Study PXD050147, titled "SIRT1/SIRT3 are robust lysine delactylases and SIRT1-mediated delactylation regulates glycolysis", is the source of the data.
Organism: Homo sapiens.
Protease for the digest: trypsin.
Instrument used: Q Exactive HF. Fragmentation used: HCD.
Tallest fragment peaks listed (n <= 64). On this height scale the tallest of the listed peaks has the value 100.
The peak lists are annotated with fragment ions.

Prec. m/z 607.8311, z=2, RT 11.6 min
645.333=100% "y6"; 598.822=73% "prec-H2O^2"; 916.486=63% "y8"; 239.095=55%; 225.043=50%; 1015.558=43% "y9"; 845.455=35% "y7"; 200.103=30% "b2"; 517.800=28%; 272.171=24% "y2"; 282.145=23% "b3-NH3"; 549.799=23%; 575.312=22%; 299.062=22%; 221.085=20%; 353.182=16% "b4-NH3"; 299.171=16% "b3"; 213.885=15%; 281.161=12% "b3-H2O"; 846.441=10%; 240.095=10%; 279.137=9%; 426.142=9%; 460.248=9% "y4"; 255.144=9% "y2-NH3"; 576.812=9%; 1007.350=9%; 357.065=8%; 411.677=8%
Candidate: QAVAK[+72.0211]GQSTPR
How sure: 90%
Modifications: lactylation on K5; Elemental formula: C50H87N17O18; Theoretical neutral mass: 1213.6415 Da; Error: +5.1 ppm; Matched intensity: 60%; Protein: PALM2-AKAP2 fusion protein (PALM2AKAP2, Q9Y2D5); Neutral mass: 1213.648 Da; Residues whose order the peaks leave open: Q1-A2, G6-Q7, S8-T9, P10-R11